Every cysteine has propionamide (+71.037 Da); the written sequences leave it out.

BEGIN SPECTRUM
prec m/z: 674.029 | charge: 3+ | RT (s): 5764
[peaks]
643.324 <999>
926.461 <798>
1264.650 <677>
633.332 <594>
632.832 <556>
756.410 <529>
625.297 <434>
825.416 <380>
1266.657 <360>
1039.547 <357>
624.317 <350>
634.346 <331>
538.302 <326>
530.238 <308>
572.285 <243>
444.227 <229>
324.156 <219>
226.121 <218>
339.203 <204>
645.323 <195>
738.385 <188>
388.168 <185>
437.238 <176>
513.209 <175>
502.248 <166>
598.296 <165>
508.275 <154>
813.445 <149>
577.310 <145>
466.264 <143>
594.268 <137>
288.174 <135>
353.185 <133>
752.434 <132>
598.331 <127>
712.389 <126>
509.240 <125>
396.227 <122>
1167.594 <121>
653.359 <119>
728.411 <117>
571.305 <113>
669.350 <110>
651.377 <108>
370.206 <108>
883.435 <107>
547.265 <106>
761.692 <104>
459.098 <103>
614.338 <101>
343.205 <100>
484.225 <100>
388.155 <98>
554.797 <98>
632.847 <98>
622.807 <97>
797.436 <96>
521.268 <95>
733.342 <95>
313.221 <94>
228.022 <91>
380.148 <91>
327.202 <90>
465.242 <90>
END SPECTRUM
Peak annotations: 625.297 y4 | 738.385 y5 | 825.416 y6 | 926.461 y7 | 1039.547 y8 | 1167.594 y9 | 1264.650 y10 | 632.832 y10^2 | 530.238 b5 | 643.324 b6 | 756.410 b7 | 444.227 y3-18 | 624.317 y10-17^2 | 513.209 b5-17 | 728.411 a7 | 327.202 internal VNL | 339.203 internal IPQ | 388.168 internal CVN | 633.332 y10^2 isotope
Peptide call: AACVNLIPQITSIYEWK (99%)
Monoisotopic mass: 2019.0499 Da
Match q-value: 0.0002
Protein: Protein CutA (CUTA, O60888)
Residues: 94-110
Taxon: Homo sapiens
Neutral mass: 2019.065 Da
Order taken from the database: A1-N5, Y14-K17

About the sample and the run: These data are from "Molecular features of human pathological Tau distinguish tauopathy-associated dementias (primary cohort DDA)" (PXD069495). The sample material stems from Homo sapiens. Sample conditions: material: cerebral cortex; clinical group: chronic traumatic encephalopathy; extract: sarkosyl-insoluble fraction. The digesting enzyme was trypsin. Data were collected on timsTOF Pro.